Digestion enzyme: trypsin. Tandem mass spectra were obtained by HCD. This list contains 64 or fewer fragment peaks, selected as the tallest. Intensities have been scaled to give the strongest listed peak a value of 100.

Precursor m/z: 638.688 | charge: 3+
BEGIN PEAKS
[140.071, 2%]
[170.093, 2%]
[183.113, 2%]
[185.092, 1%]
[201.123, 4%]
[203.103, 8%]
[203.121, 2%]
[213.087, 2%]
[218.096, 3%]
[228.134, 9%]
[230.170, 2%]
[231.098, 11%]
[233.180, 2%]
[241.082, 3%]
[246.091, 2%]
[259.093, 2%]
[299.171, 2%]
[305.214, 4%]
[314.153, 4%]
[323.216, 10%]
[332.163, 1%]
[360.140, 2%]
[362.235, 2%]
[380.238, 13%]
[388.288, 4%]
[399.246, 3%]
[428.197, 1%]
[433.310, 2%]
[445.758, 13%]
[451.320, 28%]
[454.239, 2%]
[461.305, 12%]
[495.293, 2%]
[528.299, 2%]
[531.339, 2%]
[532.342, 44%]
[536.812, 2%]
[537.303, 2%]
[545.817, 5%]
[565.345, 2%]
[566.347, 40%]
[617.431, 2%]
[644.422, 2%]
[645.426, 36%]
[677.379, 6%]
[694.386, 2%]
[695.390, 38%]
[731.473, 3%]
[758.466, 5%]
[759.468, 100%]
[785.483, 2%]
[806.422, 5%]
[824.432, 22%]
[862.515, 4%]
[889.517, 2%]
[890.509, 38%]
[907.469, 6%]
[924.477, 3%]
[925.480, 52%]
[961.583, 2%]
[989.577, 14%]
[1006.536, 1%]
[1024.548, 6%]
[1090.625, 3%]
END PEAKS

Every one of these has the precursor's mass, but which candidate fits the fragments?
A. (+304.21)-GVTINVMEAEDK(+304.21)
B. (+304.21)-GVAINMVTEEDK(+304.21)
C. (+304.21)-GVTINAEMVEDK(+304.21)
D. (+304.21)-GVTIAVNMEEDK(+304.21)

It's B: (+304.21)-GVAINMVTEEDK(+304.21).

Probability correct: 99%
What each peak is: y1 at 451.320, y2 at 566.347, y3 at 695.390, y4 at 824.432, y5 at 925.480, y6 at 1024.548, b1 at 362.235, b2 at 461.305, b3 at 532.342, b4 at 645.426, b5 at 759.468, b6 at 890.509, b7 at 989.577, b8 at 1090.625, y3-H2O at 677.379, y4-H2O at 806.422, y5-H2O at 907.469, y5-H2O^2+ at 454.239, y6-H2O at 1006.536, a2 at 433.310, a4 at 617.431, a5 at 731.473, a6 at 862.515, a7 at 961.583, internal VT-H2O at 183.113, internal VT at 201.123, internal TE-CO at 203.103, internal TE-H2O at 213.087, internal NM-CO at 218.096, internal IN at 228.134, internal TE at 231.098, internal EE-H2O at 241.082, internal NM at 246.091, internal EE at 259.093, internal AIN at 299.171, internal MVT-H2O at 314.153, internal MVT at 332.163, internal TEE at 360.140, tag ion at 305.214